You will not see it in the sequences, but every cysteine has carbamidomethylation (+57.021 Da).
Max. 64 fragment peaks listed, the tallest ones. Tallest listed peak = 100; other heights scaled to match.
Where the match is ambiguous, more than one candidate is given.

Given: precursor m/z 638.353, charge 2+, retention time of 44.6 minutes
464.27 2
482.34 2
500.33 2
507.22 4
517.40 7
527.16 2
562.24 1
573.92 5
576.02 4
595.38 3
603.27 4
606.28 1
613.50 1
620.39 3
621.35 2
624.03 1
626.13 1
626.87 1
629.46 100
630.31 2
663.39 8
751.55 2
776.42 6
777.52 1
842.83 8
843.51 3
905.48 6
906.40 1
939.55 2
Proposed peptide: ELKELGVTQMK
Estimated confidence: high
Modified residues: none
From protein: Alkylhydroperoxidase AhpD family protein (NWMN_2371, A0A0H3KIR5)
Protein positions: 56-66
Organism: Staphylococcus aureus
Measured neutral mass: 1274.691 Da
Order taken from the database: G6-V7, T8-K11
Annotation:
b4-H2O: 482.34
y4: 507.22
y9²⁺: 517.40
y10²⁺: 573.92
b5-H2O: 595.38
parent-H2O²⁺: 629.46
y6: 663.39
b7-H2O: 751.55
y7: 776.42
y7 13C: 777.52
y8: 905.48
y8 13C: 906.40

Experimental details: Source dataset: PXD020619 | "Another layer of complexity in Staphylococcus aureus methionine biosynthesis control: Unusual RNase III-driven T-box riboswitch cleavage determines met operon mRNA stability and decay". The specimen is from Staphylococcus aureus subsp. aureus str. Newman. Sample details: strain: Newman; material: cells; medium: chemically defined medium without methionine; treatment: methionine addition after methionine deprivation; dose: 10 mM methionine; time: 240 min after methionine addition; method: Orbitrap Elite, label-free. Cleaved with trypsin. Precursors were fragmented using CID. Expect fragment mass errors of up to 0.5 m/z.